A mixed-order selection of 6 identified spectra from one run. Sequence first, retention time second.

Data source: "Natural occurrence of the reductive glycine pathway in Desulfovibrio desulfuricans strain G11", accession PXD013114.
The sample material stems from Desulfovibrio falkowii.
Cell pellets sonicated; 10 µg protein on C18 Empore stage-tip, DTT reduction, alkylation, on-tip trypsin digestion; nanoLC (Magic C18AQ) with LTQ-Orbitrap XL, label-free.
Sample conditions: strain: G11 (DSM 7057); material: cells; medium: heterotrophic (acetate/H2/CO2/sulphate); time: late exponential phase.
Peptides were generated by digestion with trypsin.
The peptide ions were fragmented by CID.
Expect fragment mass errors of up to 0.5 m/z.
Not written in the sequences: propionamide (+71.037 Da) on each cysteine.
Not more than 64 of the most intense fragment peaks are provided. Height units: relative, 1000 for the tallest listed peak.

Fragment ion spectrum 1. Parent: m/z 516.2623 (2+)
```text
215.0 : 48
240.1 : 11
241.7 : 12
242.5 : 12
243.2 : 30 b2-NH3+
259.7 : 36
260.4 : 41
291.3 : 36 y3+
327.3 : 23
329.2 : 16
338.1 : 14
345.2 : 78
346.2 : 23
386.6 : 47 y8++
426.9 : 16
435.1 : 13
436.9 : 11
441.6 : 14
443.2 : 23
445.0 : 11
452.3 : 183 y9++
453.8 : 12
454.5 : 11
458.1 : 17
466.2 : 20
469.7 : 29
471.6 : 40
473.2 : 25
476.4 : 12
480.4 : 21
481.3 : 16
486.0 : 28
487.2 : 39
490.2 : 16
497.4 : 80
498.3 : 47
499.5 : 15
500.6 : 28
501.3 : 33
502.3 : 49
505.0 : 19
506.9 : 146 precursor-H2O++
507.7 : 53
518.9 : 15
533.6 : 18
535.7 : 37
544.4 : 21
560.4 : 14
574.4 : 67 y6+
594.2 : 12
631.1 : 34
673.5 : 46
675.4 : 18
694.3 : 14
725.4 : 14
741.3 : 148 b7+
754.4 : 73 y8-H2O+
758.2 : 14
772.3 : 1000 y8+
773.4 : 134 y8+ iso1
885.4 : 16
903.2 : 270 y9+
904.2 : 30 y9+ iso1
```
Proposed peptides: {"KMPTPADSGK": "confident, 99%"}
tR = 9.3 min

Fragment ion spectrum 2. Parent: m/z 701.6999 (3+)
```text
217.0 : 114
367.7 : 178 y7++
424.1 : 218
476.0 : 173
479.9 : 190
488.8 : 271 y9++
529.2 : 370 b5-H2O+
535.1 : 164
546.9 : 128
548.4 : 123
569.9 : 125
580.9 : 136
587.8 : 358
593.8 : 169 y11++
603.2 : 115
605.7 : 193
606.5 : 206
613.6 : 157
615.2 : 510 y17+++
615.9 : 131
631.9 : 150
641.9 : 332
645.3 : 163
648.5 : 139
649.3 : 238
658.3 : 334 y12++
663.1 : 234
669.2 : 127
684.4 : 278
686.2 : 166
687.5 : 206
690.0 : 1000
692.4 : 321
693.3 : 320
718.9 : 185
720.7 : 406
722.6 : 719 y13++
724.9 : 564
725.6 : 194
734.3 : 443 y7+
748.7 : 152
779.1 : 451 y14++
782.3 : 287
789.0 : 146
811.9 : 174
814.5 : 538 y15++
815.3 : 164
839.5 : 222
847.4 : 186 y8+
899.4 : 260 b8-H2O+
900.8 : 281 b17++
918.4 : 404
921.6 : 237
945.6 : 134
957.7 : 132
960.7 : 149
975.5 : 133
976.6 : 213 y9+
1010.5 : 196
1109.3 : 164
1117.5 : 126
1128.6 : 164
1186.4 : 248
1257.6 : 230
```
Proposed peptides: {"EMSQAIKEPIEIEASGSKR": "confident, 99%"}
tR = 72.3 min

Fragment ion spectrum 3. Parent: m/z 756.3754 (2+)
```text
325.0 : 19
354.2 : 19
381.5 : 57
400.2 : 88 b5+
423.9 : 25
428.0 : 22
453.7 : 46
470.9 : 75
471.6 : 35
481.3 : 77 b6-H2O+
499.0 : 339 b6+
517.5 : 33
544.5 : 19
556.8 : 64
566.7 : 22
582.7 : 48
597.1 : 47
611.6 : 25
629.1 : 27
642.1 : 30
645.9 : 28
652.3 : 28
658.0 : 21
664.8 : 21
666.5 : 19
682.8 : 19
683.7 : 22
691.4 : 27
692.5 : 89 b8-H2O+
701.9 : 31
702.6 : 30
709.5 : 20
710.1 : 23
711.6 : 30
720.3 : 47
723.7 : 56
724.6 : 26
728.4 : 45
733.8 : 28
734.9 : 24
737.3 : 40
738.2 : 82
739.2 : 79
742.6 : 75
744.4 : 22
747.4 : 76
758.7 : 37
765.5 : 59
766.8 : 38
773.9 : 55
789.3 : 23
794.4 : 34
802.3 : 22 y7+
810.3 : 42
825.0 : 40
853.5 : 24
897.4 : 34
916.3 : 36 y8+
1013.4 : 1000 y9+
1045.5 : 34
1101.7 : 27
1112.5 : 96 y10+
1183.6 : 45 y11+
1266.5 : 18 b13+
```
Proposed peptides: {"GSAIAVPNDPTNEAR": "confident, 99%"}
tR = 41.5 min

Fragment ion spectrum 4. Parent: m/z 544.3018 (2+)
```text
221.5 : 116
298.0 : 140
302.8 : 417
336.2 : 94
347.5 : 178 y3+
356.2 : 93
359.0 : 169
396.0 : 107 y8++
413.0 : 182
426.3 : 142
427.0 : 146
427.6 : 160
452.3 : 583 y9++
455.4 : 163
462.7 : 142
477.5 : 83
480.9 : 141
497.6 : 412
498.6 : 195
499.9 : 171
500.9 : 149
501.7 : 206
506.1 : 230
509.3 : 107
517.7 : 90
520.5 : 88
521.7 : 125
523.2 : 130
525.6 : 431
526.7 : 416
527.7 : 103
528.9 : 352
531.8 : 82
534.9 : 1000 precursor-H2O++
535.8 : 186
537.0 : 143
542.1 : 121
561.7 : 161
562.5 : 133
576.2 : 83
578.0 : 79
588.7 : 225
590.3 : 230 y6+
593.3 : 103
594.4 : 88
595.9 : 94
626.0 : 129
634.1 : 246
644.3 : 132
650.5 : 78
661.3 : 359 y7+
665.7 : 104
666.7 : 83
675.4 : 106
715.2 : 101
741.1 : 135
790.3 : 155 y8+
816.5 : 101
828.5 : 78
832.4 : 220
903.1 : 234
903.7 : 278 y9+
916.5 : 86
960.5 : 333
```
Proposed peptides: {"AILEAGADTVK": "confident, 98%"}
tR = 37.7 min

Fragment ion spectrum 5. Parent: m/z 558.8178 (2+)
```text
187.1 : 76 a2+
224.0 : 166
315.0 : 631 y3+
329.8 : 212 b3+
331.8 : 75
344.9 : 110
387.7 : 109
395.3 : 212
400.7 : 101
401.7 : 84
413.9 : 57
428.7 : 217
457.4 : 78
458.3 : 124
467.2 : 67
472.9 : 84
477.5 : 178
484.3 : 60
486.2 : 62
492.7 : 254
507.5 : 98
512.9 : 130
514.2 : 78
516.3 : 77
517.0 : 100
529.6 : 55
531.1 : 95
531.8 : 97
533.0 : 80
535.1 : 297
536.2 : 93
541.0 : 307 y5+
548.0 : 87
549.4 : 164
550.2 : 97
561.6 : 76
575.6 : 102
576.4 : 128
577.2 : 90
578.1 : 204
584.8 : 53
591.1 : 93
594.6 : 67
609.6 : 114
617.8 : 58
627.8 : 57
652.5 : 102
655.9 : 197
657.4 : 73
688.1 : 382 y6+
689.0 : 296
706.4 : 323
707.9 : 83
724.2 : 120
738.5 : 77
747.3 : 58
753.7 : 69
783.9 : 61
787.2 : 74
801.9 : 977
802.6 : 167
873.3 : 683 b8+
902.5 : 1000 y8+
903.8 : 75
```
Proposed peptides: {"DVDVFLIAPK": "confident, 99%"}
tR = 107.0 min

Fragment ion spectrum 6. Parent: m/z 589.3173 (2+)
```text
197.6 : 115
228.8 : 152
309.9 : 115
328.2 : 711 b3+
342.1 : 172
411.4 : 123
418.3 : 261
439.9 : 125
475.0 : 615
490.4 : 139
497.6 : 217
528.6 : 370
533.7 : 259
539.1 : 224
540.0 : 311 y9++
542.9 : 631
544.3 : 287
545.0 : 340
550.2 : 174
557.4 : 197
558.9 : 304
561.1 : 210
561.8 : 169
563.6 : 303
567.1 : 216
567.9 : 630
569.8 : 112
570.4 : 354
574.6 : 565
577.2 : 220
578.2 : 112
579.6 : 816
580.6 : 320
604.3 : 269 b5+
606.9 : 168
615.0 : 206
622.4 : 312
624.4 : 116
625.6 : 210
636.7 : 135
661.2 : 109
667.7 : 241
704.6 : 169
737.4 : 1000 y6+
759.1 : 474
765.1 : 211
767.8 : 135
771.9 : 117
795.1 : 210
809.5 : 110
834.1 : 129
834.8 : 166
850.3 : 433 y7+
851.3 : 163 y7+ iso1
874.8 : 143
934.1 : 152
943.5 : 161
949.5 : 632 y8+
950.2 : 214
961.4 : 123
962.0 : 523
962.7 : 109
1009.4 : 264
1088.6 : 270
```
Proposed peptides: {"VEVIYGPWSK": "confident, 99%"}
tR = 93.6 min